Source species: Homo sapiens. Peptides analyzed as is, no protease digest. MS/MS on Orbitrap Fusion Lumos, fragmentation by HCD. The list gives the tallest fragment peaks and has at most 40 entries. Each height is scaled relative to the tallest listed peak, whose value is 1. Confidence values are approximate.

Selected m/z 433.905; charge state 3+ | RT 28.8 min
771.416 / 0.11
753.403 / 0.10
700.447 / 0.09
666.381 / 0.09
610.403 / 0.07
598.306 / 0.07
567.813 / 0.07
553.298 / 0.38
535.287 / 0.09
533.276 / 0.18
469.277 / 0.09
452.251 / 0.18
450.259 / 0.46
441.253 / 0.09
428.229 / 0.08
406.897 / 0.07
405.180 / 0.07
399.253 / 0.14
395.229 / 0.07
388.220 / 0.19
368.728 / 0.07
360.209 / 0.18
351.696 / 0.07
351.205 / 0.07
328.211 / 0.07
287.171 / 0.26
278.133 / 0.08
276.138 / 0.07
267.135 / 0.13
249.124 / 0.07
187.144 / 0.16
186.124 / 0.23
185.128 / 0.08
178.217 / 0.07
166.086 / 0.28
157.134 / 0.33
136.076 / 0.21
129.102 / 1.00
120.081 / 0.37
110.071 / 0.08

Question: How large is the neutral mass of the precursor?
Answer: The neutral mass is 1298.693 Da, from (m/z − 1.00728) × 3.

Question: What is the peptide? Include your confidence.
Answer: KEM[Oxidation]KTITGKTF - very strong, 99%

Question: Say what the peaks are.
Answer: 120.081 = F immonium; 166.086 = y1; 249.124 = y2-H2O; 267.135 = y2; 287.171 = TGK internal; 388.220 = TGKT internal; 395.229 = y3; 405.180 = b3; 428.229 = precursor-NH3^3+; 452.251 = y4; 469.277 = b4-CH4SO; 533.276 = b4; 535.287 = y5-H2O; 553.298 = y5; 567.813 = b10^2+; 666.381 = y6

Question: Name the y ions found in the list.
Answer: y1, y2, y3, y4, y5 and y6.

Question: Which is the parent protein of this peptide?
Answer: Actin-related protein 2/3 complex subunit 2 (ARPC2, O15144), residues 287 to 297.

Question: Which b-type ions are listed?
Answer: b3, b4 and b10.